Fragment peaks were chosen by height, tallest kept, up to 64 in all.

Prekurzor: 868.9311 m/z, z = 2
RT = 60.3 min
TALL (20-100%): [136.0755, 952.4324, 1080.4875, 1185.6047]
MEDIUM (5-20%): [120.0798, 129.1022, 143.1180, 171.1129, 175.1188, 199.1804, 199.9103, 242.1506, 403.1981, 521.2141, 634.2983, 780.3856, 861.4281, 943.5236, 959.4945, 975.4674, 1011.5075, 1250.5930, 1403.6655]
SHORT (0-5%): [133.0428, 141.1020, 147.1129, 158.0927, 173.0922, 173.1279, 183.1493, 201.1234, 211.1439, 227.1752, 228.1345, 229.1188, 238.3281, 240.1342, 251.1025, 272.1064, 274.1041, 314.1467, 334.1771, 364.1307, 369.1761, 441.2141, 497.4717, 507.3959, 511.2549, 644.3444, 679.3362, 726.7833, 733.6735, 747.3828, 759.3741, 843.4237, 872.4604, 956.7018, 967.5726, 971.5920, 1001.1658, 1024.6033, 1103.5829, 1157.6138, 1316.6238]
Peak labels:
ion	m/z
y1	175.1188
y4	521.2141
y5	634.2983
y6	747.3828
y7	861.4281
y8	975.4674
y10	1185.6047
y12	1403.6655
b2	171.1129
b3	334.1771
y1-NH3	158.0927
b4-H2O	403.1981
a2	143.1180
int(PL-CO)	183.1493
int(PL)	211.1439
int(LN)	228.1345
int(YS)	251.1025
immonium C(cam)	133.0428
immonium Y	136.0755
What it could be: {"AVYSMPLNNIIGC[Carbamidomethyl]ER": 0.99}
Modified residues: carbamidomethylation on C13
Calculated monoisotopic mass: 1735.8386 Da
Matched intensity: 49%
Backbone bonds with an ion: 9 of 14
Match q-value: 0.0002
Precursor neutral mass: 1735.848 Da
Order not shown by the fragments: A1-V2, S4-M5, P6-L7, G12-E14
Looks chimeric with: LIEKDLIAAGLSEGIGAGDTATTGSSR (3+, m/z 868.46): b2 227.1752, y7 679.3362, y8 780.3856, y10 952.4324, b10 1024.6033, y12 1080.4875, y14 1250.5930

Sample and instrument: The sample was prepared from Schistosoma mansoni. Conditions of this sample: material: esophageal fragment; time: adult, 45 days after mouse infection. Protein digestion was performed with trypsin.